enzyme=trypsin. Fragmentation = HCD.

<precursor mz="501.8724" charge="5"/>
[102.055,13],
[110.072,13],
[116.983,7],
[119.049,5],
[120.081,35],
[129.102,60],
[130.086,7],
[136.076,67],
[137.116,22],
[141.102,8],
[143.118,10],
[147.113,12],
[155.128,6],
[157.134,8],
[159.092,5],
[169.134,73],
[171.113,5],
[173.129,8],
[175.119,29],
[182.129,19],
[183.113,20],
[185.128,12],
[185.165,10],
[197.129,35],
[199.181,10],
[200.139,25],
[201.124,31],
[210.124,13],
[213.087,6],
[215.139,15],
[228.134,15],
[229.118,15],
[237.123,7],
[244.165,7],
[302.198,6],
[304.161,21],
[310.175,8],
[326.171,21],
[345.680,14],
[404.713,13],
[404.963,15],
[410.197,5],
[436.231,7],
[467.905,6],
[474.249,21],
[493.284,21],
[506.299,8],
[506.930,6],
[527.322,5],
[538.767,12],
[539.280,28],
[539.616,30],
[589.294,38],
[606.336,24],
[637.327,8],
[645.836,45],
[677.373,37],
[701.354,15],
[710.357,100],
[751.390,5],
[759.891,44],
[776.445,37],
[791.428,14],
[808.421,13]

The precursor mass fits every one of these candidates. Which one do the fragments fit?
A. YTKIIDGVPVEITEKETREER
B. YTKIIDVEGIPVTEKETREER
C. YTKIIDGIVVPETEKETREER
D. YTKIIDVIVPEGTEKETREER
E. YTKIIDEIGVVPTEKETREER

Answer: A
b and y ions that find a matching peak: 14 for A, 8 for B, 9 for C, 8 for D and 8 for E.

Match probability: 0.95
Matched peaks: {"710.36": "y11++", "136.08": "imm(Y)", "645.84": "y10++", "759.89": "y12++", "539.62": "y13+++ isotope", "175.12": "y1", "539.28": "y13+++", "326.17": "int(PVE)", "304.16": "y2", "474.25": "y7++", "701.35": "y11-H2O++", "791.43": "b7", "345.68": "y5++", "808.42": "y13++", "102.06": "imm(E)", "538.77": "y8++", "637.33": "y10-NH3++", "506.30": "b4", "237.12": "a2", "506.93": "y12+++", "410.20": "y6++"}